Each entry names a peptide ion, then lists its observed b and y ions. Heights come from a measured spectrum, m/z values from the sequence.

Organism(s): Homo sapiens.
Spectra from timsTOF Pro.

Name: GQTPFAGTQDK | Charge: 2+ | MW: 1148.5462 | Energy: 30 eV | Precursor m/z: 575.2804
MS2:
262.140   53 y2
287.135   63 b3
390.198   50 y3
491.246   48 y4
548.267   55 y5
602.293   36 b6
619.305   73 y6
766.373   38 y7
863.426   100 y8
964.473   19 y9
1003.448   20 b10

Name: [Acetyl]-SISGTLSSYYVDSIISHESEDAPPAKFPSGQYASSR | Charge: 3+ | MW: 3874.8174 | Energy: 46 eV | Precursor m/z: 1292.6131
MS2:
243.134   94 b2
488.235   52 b5
601.319   72 b6
649.828   82 y12(2+)
746.881   75 y14(2+)
839.913   100 y16(2+)
904.434   47 y17(2+)
947.950   78 y18(2+)
952.448   50 y9
1101.510   14 b10
1124.517   67 y21(2+)
1181.059   71 y22(2+)
1469.696   73 y27(2+)
1638.260   30 y30(2+)

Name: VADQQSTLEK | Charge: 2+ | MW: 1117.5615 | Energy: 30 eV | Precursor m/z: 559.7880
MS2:
286.140   51 b3
389.239   79 y3
490.287   34 y4
542.257   15 b5
577.319   65 y5
705.378   100 y6
833.436   34 y7
948.463   49 y8
1019.500   47 y9

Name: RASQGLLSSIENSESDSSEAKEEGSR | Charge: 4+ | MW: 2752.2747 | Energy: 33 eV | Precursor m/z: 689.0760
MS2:
250.632   31 b5(2+)
319.172   14 y3
363.716   44 b7(2+)
388.698   41 y7(2+)
443.236   33 b4
448.215   24 y4
450.749   30 b9(2+)
496.736   25 y9(2+)
500.258   59 b5
540.252   40 y10(2+)
577.258   22 y5
597.765   28 y11(2+)
613.342   100 b6
641.281   25 y12(2+)
705.353   40 y6
705.803   23 y13(2+)
726.426   31 b7
749.319   16 y14(2+)
776.390   18 y7
806.340   22 y15(2+)
813.458   18 b8
870.861   33 y16(2+)
900.490   21 b9
905.432   15 y8
927.403   42 y17(2+)
970.919   12 y18(2+)
992.464   14 y9
1013.574   8 b10
1014.435   19 y19(2+)
1079.496   18 y10
1194.523   18 y11
1281.555   14 y12

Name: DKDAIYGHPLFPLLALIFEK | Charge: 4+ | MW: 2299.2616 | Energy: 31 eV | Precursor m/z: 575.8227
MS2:
325.200   38 y5(2+)
423.224   30 y3
536.308   35 y4
555.783   78 b10(2+)
629.317   60 b11(2+)
649.392   44 y5
677.843   89 b12(2+)
720.429   64 y6
734.385   72 b13(2+)
763.362   93 b7
900.421   44 b8
939.530   100 b17(2+)
946.597   9 y8

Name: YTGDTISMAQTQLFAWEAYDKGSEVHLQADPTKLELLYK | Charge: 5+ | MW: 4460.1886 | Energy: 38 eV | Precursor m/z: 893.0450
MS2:
423.260   60 y3
437.167   56 b4
453.787   52 y7(2+)
536.344   18 y4
538.214   14 b5
552.837   100 y9(2+)
651.298   40 b6
665.387   13 y5
738.330   67 b7
778.471   22 y6
834.970   15 y14(2+)
884.504   83 y15(2+)
906.566   58 y7
940.408   28 b9
1021.052   21 y18(2+)
1085.099   68 y19(2+)
1104.666   32 y9
1142.613   69 y20(2+)
1169.514   7 b11
1224.145   44 y21(2+)
1418.789   39 y12

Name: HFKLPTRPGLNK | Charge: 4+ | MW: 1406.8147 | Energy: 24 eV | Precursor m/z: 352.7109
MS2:
263.660   30 b4(2+)
285.135   42 b2
342.711   48 y6(2+)
413.230   23 b3
441.761   66 y8(2+)
526.314   23 b4
528.314   100 y5
574.340   44 b10(2+)
623.366   29 b5
684.415   10 y6
785.463   29 y7
882.516   20 y8